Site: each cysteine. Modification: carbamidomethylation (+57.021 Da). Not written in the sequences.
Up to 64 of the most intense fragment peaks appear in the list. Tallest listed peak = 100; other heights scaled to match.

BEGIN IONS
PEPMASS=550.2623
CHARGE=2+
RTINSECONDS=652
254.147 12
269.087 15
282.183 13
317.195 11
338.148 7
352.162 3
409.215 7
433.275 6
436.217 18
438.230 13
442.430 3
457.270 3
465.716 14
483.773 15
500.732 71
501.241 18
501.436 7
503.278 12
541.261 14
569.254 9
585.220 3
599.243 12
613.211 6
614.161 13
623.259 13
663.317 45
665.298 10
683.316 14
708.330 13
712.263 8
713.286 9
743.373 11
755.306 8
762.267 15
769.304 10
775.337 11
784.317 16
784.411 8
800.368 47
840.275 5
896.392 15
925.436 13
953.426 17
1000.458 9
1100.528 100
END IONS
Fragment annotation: {"503.278": "y5", "663.317": "y6", "800.368": "y7", "1000.458": "y9", "500.732": "y9^2", "712.263": "b6", "896.392": "b8", "953.426": "b9", "541.261": "prec-H2O^2", "338.148": "internal AEH"}
Rank 1: VAEHCDALGK, confident, 99%
Modifications: only the fixed ones
Theoretical neutral mass: 1098.5128 Da
Precursor mass error: -2.5 ppm
Explained intensity: 35%
Bond coverage: 7 of 9
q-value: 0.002
Protein match: 23S rRNA Gm2251 methyltransferase (CCNA_01297, A0A0H3C674)
Location: 235-244
Taxon: Caulobacter vibrioides
Neutral mass: 1098.510 Da
Specificity: one end was not made by the enzyme

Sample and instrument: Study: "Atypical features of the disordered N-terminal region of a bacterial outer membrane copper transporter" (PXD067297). Sample source (organism): Caulobacter vibrioides NA1000. The protease used was trypsin. Measurements were performed with timsTOF Pro as the instrument.